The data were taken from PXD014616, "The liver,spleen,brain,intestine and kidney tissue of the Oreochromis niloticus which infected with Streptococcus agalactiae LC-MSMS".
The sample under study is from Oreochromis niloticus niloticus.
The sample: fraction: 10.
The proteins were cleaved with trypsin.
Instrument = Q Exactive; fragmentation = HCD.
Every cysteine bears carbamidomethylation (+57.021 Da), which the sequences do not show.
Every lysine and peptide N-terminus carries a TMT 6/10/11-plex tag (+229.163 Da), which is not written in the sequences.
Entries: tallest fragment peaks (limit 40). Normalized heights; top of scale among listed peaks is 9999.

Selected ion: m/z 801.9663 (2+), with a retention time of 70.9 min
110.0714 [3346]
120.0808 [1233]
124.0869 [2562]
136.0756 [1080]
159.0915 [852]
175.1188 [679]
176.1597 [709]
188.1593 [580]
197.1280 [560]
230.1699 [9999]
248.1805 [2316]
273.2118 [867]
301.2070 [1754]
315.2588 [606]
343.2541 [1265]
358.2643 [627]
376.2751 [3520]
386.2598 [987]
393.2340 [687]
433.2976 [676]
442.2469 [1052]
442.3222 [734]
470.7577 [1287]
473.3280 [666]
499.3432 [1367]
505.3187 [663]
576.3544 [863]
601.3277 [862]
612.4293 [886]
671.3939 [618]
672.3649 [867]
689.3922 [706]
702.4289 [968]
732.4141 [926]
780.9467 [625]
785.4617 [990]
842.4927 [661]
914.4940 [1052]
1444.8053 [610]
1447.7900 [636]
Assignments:
159.0915,imm. W
230.1699,tag ion
273.2118,a1
301.2070,b1
358.2643,y1-H2O
376.2751,y1
505.3187,y2
576.3544,y3
601.3277,b3
672.3649,b4
914.4940,b6
ID: AWNALEIAEK (99%)
PTMs: only the fixed ones
Theoretical neutral mass: 1601.9183 Da
Intensity explained: 42%
Protein match: Glycogen debranching enzyme (AGL, A0A669CAN1)
Species: Oreochromis niloticus
Order taken from the database: W2-N3, L5-E6